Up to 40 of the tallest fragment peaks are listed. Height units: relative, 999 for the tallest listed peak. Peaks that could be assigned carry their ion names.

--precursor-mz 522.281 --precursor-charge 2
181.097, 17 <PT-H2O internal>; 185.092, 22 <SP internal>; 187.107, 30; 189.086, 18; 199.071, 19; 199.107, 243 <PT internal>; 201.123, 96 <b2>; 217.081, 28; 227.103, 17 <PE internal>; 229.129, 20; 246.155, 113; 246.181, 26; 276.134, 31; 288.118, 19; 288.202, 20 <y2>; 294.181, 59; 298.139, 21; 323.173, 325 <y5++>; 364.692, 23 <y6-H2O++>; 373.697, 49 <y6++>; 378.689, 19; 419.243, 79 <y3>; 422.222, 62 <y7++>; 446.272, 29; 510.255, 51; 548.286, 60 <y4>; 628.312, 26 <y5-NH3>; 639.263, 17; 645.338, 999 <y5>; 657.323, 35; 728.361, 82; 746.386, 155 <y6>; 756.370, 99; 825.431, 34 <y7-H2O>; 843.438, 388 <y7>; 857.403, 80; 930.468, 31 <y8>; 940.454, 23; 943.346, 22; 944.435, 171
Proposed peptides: {"LSPTPEMIR": "very strong"}
Modified residues: none
Theoretical neutral mass: 1042.5481 Da
Backbone bonds with an ion: 7 of 8
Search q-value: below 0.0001
Protein match: P840 reaction center 17 kDa protein (pscD, Q8KEP5)
Position in protein: 60-68
Neutral mass: 1042.547 Da

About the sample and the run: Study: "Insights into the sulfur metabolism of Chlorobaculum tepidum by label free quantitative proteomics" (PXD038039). The analysed material came from Chlorobaculum tepidum TLS. Sample details: material: whole cell lysate; time: 40 hours post incubation. Peptides were generated by digestion with trypsin. Fragmentation by HCD.